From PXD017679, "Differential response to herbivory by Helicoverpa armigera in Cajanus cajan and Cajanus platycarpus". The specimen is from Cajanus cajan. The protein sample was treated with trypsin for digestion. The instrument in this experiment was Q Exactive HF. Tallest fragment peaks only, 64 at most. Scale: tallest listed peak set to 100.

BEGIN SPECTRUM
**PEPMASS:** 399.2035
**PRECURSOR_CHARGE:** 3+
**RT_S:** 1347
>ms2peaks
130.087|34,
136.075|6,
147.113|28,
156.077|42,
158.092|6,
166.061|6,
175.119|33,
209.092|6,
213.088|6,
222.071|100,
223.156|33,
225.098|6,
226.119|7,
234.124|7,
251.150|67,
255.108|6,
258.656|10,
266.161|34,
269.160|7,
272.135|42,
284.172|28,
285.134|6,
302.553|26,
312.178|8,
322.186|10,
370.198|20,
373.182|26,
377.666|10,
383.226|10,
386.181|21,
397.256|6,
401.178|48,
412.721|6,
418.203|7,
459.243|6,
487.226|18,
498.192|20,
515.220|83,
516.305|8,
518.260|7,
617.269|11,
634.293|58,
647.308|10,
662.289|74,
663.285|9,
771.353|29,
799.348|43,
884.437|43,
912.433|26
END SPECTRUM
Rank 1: RDENFHLHK (confidence 0.99)
Elemental formula: C52H78N18O15
Share of listed intensity explained: 56%
Protein: Probable glucan 1,3-alpha-glucosidase (KK1_030907, A0A151RY22)
Species: Cajanus cajan
Neutral mass: 1194.589 Da
Assignments: 147.113 (y(1)), 284.172 (y(2)), 397.256 (y(3)), 272.135 (b(2)), 401.178 (b(3)), 515.220 (b(4)), 662.289 (b(5)), 799.348 (b(6)), 912.433 (b(7)), 130.087 (y(1)-NH3), 266.161 (y(2)-H2O), 516.305 (y(4)-H2O), 255.108 (b(2)-NH3), 498.192 (b(4)-NH3), 373.182 (a(3)), 487.226 (a(4)), 634.293 (a(5)), 771.353 (a(6)), 884.437 (a(7))